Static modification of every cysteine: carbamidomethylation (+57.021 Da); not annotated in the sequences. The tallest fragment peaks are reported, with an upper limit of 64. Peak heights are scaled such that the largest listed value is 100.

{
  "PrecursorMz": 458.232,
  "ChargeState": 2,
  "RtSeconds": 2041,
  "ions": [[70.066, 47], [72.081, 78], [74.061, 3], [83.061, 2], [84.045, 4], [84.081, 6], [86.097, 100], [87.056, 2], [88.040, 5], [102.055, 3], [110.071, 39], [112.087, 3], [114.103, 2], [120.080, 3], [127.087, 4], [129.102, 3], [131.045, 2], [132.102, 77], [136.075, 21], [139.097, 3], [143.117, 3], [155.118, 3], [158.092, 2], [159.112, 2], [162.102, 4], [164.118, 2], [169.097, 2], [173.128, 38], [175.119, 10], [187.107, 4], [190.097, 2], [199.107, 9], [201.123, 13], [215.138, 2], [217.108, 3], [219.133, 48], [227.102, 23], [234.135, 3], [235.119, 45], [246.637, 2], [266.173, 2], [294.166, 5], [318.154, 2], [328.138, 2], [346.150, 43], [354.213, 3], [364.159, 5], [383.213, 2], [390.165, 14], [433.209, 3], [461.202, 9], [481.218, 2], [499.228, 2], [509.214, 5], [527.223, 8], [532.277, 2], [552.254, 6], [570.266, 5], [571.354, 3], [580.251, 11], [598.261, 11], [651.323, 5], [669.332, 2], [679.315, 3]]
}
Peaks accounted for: 132.102: y1 +L; 219.133: y2 +S; 235.119: b2 +HP; 364.159: b3 +E; 527.223: b4 +Y; 598.261: b5 +A; 201.123: y2-18; 217.108: b2-18; 346.150: b3-18; 509.214: b4-18; 580.251: b5-18; 679.315: b6-18; 499.228: a4; 570.266: a5; 159.112: int. VS-28; 169.097: int. VS-18; 187.107: int. VS; 199.107: int. PE-28; 227.102: int. PE; 390.165: int. PEY; 461.202: int. PEYA; 70.066: imm P; 72.081: imm V; 84.045: imm E-18; 86.097: imm L/I; 102.055: imm E; 110.071: imm H; 136.075: imm Y
Ranked matches: {"HPEYAVSL": 0.98}
Mods: none; Chemical formula: C42H62N10O13; Theoretical neutral mass: 914.4498 Da; Cleavages seen: 6 of 7; Protein match: Albumin (ALB, A0A6I9IHM8); Protein's organism: Vicugna pacos; Neutral mass: 914.449 Da; Cleavage: one end was not made by the enzyme; Order not fixed by the main ion series: H1-P2

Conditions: The sample under study is from Vicugna pacos. The sample: material: follicular fluid; time: preovulatory (7-9 mm follicles). Digestion: trypsin. Instrument used: Q Exactive. Fragmentation used: HCD.